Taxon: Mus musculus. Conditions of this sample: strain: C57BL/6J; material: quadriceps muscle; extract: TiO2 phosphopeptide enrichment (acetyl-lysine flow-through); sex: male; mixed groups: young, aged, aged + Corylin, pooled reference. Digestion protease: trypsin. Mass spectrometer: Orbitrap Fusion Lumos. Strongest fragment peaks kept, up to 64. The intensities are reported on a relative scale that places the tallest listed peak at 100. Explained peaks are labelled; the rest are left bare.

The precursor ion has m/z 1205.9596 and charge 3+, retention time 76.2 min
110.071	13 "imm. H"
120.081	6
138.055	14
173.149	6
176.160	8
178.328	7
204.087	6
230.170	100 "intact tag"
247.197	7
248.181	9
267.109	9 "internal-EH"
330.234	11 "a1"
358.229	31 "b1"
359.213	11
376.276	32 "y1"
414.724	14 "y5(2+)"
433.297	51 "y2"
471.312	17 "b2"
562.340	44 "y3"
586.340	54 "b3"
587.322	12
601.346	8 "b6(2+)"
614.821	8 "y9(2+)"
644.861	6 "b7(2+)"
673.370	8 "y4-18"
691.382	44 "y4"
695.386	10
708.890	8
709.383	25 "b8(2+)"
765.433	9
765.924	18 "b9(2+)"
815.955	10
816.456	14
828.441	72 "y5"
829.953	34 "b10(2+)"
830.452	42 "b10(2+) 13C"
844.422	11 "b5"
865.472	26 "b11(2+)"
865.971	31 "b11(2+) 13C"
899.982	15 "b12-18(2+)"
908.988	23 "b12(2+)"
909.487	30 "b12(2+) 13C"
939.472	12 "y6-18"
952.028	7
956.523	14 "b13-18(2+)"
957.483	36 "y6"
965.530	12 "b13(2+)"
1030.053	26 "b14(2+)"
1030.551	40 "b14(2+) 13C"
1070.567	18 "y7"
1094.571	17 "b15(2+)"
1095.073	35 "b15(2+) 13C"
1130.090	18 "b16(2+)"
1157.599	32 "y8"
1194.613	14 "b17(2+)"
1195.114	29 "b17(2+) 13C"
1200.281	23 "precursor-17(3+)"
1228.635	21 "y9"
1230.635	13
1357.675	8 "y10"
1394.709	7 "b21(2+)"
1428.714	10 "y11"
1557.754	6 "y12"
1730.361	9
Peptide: [TMT6plex]-QIDQ[Deamidated]EK[TMT6plex]SELQASLEEAEASLEHEEGK[TMT6plex]
Confidence: favoured, 80%
Could also be: [TMT6plex]-Q[Deamidated]IDQEK[TMT6plex]SELQASLEEAEASLEHEEGK[TMT6plex] (outside chance, 15%)
Protein's organism: Mus musculus; Neutral mass: 3614.857 Da